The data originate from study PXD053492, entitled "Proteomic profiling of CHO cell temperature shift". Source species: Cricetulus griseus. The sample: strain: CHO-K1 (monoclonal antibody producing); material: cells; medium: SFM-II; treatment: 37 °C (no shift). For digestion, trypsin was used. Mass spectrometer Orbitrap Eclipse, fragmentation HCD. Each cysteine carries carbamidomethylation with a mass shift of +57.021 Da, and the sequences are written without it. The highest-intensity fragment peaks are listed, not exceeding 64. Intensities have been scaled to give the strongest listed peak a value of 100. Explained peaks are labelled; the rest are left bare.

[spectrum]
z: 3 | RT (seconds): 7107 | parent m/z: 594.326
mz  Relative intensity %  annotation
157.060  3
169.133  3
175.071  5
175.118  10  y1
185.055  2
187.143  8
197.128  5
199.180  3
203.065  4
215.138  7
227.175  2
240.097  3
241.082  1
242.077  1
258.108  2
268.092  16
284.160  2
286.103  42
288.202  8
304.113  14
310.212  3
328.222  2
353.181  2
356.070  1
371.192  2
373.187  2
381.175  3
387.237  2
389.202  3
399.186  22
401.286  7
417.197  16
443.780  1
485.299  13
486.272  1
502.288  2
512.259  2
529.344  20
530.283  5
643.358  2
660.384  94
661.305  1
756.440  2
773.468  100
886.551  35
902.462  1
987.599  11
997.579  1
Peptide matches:
#1 HQQLLWTLESLVTGR - 0.45